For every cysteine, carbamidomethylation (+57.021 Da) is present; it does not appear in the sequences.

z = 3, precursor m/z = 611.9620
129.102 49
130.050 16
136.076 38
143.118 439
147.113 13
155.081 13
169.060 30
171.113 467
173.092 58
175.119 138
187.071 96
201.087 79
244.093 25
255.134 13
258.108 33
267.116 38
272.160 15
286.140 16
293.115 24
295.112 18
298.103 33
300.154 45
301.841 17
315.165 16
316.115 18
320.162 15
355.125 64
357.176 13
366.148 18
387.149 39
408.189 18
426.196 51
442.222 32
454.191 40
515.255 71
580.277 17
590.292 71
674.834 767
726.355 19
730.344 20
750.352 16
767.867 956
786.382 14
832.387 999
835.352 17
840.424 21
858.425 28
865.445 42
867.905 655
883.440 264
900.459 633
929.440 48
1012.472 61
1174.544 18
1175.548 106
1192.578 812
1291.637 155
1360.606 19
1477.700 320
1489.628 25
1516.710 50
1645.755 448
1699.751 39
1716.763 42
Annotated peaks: 136.076 (immonium Y), 143.118 (a2), 155.081 (PG internal), 169.060 (EG-H2O internal), 171.113 (b2), 173.092 (AE-CO internal), 175.119 (y1), 187.071 (EG internal), 201.087 (AE internal), 244.093 (GEG internal), 258.108 (QE internal), 272.160 (a3), 286.140 (EGV internal), 293.115 (YE internal), 298.103 (EGE-H2O internal), 300.154 (b3), 316.115 (EGE internal), 320.162 (GVY internal), 357.176 (b4), 387.149 (AEGE internal), 442.222 (y8-NH3 2+), 515.255 (y9 2+), 590.292 (y5), 674.834 (y12 2+), 730.344 (y13-H2O 2+), 767.867 (y14 2+), 786.382 (y7-NH3), 832.387 (y15 2+), 867.905 (y16 2+), 883.440 (y8-NH3), 900.459 (y8), 1012.472 (y9-NH3), 1175.548 (y10-NH3), 1192.578 (y10), 1291.637 (y11), 1477.700 (y13), 1516.710 (y14-H2O), 1645.755 (y15-H2O)
Candidates, best first:
#1 VAEGEGVYEPGRGTQER - 99%
Formula: C76H120N24O29 | Monoisotopic mass: 1832.8653 Da | Error: -0.6 ppm | Share of listed intensity explained: 92% | Cleavages seen: 11 of 16

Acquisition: Origin (species): Sordaria macrospora. The sample: strain: R19027 (wild type); genotype: wild type; genome: PRJNA391581; material: mycelium; time: 7 days; medium: BMM liquid medium; method: trypsin digestion, pH 8. Enzyme used for proteolysis: trypsin.